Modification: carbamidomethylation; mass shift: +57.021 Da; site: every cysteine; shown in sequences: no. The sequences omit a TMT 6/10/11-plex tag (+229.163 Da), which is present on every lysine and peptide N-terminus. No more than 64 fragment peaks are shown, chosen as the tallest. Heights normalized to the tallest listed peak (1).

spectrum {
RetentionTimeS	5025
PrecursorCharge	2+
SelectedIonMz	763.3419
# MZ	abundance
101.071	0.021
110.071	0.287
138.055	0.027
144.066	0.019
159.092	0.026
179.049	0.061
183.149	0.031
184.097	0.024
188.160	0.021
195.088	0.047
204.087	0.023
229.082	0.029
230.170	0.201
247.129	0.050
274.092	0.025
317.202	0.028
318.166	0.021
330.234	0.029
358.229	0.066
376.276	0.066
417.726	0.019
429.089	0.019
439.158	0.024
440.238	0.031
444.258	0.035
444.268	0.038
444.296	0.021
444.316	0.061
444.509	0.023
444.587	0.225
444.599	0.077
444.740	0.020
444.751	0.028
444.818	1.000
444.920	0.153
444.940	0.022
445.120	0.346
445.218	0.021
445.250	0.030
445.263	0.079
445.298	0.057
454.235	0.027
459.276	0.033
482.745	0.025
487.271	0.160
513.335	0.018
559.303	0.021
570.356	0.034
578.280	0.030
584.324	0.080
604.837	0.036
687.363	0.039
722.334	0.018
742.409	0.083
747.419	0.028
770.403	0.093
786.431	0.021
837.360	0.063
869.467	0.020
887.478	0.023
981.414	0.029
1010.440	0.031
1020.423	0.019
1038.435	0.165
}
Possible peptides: {"STCSGDSGGPLVC": "75%"}
Fragment ions:
- 179.049: y1
- 230.170: intact tag
- 317.202: b1
- 578.280: b3
- 722.334: b5
- 837.360: b6
- 981.414: b8
- 1010.440: a9
- 1020.423: b9-18
- 1038.435: b9

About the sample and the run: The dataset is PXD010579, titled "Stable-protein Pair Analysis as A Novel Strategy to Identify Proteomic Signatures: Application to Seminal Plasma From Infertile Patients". The origin of the sample is Homo sapiens. Cell-free seminal plasma; reduction with TCEP, alkylation with IAA, acetone precipitation, trypsin digestion; TMT 10-plex labelling, C18 clean-up; nano-LC C18 320 min gradient on LTQ-Orbitrap Velos, positive mode, top-50 HCD MS2. Conditions of this sample: material: seminal plasma. The sample was digested using trypsin. Instrument used: LTQ Orbitrap Velos. Fragmentation used: HCD.